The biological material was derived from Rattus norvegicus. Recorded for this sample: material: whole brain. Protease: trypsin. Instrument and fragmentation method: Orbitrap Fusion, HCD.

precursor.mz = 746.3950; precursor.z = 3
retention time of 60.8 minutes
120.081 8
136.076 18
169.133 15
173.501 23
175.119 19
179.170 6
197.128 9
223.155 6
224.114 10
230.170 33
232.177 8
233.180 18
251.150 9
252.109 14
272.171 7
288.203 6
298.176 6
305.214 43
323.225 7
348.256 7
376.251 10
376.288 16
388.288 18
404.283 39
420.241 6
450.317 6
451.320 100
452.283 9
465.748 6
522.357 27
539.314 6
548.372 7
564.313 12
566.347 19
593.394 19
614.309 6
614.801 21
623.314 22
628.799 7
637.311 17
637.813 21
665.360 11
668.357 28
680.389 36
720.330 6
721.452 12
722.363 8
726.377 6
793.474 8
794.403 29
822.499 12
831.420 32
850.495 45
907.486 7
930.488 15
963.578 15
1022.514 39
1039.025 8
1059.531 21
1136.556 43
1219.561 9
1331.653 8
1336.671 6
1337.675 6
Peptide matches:
* [TMTpro]-AYEYVEC[Carbamidomethyl]PVTGAAAK[TMTpro] [99%]
Calculated monoisotopic mass: 2236.1695 Da; Precursor error: -2.8 ppm; Share of listed intensity explained: 35%; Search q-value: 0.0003; From protein: Holocytochrome c-type synthase (Hccs, D3ZL85); Residues: 66-80; Protein's organism: Rattus norvegicus
Peaks accounted for: Y immonium 136.076 | int. PVT 298.176 | cleaved tag 305.214 | a1 348.256 | b1 376.251 | y1 451.320 | y7-H2O^2+ 452.283 | y2 522.357 | b2 539.314 | y3 593.394 | b3 668.357 | y5 721.452 | y6 822.499 | b4 831.420 | b5 930.488 | b6 1059.531 | b7 1219.561
Probable co-eluting peptide: [TMTpro]-VC[Carbamidomethyl]TELDNHLGINDK[TMTpro]/3 at m/z 746.07, with b2 564.313 | y2 566.347 | b3 665.360 | y3 680.389 | y4 793.474 | b4 794.403 | y5 850.495 | b5 907.486 | y6 963.578 | b6 1022.514 | b7 1136.556